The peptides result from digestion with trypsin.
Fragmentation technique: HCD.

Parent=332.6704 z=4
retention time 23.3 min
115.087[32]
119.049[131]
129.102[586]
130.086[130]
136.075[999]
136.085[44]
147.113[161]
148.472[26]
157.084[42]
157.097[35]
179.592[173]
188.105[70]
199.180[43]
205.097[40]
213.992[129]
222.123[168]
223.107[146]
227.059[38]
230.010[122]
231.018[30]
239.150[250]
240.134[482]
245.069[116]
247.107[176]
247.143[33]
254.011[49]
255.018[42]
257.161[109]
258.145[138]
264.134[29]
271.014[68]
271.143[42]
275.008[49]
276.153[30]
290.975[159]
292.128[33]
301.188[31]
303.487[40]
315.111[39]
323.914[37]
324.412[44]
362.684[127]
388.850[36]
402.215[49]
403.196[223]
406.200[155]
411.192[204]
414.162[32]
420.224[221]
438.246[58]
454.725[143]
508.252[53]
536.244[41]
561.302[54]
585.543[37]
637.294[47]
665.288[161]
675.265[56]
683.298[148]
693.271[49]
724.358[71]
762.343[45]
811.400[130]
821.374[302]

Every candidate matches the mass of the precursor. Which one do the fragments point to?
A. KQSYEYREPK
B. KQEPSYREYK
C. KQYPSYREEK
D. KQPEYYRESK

Choice C, KQYPSYREEK. Matching the b and y ions to the spectrum gives 2 for A, 2 for B, 11 for C and 2 for D.

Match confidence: 99%
Explained peaks: 147.113 = y1, 276.153 = y2, 561.302 = y4, 724.358 = y5, 362.684 = y5^2, 811.400 = y6, 406.200 = y6^2, 454.725 = y7^2, 303.487 = y7^3, 257.161 = b2, 420.224 = b3, 129.102 = y1-18, 130.086 = y1-17, 258.145 = y2-18, 239.150 = b2-18, 240.134 = b2-17, 402.215 = b3-18, 403.196 = b3-17, 264.134 = int(QY-28), 292.128 = int(QY), 536.244 = int(SYRE), 762.343 = int(PSYREE), 136.075 = immonium Y